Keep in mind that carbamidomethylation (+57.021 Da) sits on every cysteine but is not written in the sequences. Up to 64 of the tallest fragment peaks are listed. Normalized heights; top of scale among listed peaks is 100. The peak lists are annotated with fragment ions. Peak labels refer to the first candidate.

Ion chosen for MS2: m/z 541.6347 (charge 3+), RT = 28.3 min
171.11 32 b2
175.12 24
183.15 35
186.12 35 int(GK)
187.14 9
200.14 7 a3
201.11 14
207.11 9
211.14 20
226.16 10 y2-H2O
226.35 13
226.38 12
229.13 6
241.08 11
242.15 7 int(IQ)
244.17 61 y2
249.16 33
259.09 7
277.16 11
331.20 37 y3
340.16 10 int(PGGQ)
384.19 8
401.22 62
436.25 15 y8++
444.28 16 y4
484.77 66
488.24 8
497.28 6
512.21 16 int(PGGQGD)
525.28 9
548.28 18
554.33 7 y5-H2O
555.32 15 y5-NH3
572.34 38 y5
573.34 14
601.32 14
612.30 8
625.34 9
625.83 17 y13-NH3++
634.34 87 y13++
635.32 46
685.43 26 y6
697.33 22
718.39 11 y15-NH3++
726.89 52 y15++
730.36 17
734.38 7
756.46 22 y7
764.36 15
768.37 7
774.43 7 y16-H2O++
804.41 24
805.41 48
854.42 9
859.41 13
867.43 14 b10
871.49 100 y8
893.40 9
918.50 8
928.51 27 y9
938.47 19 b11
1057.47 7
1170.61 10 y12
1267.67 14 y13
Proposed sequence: GLGKPGGQGDAIQLSPK
Estimated confidence: 99%
Could also be: none found
Molecular formula: C70H119N21O23
Calculated mass: 1621.8788 Da
Bond coverage: 11 of 16
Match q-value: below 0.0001
Protein's organism: Homo sapiens
Observed mass: 1621.882 Da
Looks chimeric with: KTEELEEESFPER [z=3] - y1 175.12, y3 401.22, b4 488.24, y4 548.28, b5 601.32, y5 635.32, b6 730.36, y6 764.36, b7 859.41, y7 893.40

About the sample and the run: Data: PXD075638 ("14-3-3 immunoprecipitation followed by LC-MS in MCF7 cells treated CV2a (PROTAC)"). The material is from Homo sapiens. Experimental condition: strain: MCF7; material: cells; extract: pan-14-3-3 immunoprecipitation. Enzymatic digestion was performed using trypsin. Instrument and fragmentation method: Orbitrap Exploris 480, HCD.